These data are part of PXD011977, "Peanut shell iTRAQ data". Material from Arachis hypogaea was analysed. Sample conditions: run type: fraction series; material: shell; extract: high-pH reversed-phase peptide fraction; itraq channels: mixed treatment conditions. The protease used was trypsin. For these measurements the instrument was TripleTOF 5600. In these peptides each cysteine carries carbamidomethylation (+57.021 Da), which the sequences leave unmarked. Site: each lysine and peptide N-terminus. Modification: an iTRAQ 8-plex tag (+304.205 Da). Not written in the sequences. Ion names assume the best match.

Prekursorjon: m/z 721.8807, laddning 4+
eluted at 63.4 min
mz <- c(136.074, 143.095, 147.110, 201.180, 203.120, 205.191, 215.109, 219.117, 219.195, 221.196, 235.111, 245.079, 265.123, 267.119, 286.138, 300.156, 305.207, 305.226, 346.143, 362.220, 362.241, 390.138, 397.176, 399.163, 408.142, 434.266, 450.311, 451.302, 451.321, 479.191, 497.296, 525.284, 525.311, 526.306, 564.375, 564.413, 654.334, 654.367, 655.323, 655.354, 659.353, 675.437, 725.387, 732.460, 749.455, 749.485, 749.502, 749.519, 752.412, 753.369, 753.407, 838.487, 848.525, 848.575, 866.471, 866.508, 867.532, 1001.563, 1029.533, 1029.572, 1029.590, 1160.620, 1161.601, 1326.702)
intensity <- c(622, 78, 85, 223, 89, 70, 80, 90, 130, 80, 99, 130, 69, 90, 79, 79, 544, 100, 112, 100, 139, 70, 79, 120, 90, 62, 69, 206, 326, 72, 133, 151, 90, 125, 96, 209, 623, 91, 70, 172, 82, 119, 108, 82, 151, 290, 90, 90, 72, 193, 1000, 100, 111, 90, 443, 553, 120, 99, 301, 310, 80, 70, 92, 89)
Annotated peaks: y1+ at 451.321, y2+ at 564.413, y4+ at 749.485, y9+ at 1326.702, b1+ at 362.241, b2+ at 525.311, b3+ at 654.334, b4+ at 753.407, b5+ at 866.508, b6+ at 1029.572, b7+ at 1160.620, y3-NH3+ at 675.437, y4-NH3+ at 732.460, y9-NH3++ at 655.354, a2+ at 497.296, a6+ at 1001.563, internal YA at 235.111, internal DE at 245.079, internal DAI at 300.156, internal MVD at 346.143, internal DEY at 408.142, Imm-Y at 136.074
Best match: GYEVLYMVDAIDEYAVGQLK
Match confidence: 90%
Modified residues: only the fixed ones; Chemical formula: C118[13C]14H206N28[15N]2O39S; Precursor error: -8.7 ppm; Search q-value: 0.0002; Observed mass: 2883.494 Da; Order not fixed by the main ion series: V8-I11, D12-V16, G17-Q18